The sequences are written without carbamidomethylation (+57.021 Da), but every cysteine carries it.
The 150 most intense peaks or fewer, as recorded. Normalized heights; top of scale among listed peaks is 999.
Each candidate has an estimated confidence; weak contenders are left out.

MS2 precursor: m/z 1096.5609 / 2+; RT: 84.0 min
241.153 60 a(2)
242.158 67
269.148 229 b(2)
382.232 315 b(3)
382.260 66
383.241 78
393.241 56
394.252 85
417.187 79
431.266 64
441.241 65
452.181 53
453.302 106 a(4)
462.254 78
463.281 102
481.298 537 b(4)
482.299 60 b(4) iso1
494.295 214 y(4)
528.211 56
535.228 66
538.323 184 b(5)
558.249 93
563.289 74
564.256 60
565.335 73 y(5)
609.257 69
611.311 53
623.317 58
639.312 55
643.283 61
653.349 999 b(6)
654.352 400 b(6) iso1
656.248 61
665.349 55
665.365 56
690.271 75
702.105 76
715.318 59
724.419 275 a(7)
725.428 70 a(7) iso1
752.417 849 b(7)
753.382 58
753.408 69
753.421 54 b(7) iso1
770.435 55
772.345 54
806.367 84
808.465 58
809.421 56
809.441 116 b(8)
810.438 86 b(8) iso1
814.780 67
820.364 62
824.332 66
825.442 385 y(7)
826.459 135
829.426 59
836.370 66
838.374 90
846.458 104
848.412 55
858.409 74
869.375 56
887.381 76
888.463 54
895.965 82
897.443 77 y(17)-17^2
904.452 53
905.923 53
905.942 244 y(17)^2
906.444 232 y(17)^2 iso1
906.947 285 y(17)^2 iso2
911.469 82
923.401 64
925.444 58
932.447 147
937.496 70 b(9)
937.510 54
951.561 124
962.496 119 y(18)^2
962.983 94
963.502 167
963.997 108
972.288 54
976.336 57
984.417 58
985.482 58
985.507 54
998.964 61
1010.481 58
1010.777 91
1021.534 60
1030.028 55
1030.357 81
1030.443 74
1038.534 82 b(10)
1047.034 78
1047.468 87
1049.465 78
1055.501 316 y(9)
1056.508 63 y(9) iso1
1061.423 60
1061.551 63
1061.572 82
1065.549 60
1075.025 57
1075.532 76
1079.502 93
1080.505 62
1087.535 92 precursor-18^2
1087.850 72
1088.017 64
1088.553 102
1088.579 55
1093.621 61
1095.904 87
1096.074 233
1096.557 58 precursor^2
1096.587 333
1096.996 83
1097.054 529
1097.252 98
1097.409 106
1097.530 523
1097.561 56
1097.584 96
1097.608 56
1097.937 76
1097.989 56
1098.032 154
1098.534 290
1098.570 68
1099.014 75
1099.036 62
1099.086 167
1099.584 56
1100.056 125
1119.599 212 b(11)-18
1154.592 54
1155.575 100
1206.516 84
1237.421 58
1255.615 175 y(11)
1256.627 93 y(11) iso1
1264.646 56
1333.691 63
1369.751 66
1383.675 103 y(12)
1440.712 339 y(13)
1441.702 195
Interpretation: [Delta:H(2)C(2)]-EILVGDVGQTVDDPYATFVK
Est. probability: 0.90
Next best: none
Modified residues: an acetaldehyde adduct on the N-terminus | Mass error: +1.1 ppm | Bond coverage: 13 of 19 | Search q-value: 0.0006 | From protein: Cofilin-1 (CFL1, P23528) | Location: 54-73 | Species: Homo sapiens | Observed mass: 2191.107 Da | Order not shown by the fragments: E1-I2, P14-Y15, T17-K20

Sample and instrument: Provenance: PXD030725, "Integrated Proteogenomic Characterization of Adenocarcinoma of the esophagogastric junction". The sample material stems from Homo sapiens. Digestion: trypsin. Acquired on autoflex.